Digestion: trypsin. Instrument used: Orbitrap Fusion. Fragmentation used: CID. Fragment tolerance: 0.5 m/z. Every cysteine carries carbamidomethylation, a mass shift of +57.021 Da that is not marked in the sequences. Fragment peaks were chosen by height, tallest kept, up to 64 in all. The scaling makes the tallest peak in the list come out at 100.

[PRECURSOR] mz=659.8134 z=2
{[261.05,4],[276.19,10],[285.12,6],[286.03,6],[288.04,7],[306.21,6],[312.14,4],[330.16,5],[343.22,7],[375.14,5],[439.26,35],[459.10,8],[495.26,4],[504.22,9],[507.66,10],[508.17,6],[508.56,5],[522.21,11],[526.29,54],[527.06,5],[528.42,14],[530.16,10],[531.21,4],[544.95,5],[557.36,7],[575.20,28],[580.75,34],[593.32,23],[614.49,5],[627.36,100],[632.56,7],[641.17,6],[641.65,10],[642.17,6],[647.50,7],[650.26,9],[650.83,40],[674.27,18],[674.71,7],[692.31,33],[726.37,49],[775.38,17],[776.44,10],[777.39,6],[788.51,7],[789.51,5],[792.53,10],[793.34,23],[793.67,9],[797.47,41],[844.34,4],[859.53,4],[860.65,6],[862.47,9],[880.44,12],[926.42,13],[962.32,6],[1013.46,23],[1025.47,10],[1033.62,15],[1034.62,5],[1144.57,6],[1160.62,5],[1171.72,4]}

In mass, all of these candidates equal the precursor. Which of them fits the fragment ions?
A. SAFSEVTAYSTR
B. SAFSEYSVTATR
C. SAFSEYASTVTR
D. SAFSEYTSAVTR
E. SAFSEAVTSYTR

SAFSEAVTSYTR, labeled E. Number of matched b and y ions: 12 for A, 10 for B, 11 for C, 11 for D and 18 for E.

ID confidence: 0.99
What each peak is:
* 276.19 = y2
* 306.21 = b3
* 375.14 = b4-18
* 439.26 = y3
* 504.22 = b5-18
* 522.21 = b5
* 526.29 = y4
* 575.20 = b6-18
* 580.75 = y10^2
* 593.32 = b6
* 627.36 = y5
* 650.83 = precursor-18^2
* 674.27 = b7-18
* 692.31 = b7
* 726.37 = y6
* 775.38 = b8-18
* 776.44 = b8-18 M+1
* 793.34 = b8
* 797.47 = y7
* 862.47 = b9-18
* 880.44 = b9
* 926.42 = y8
* 1013.46 = y9
* 1025.47 = b10-18
* 1144.57 = b11
* 1160.62 = y10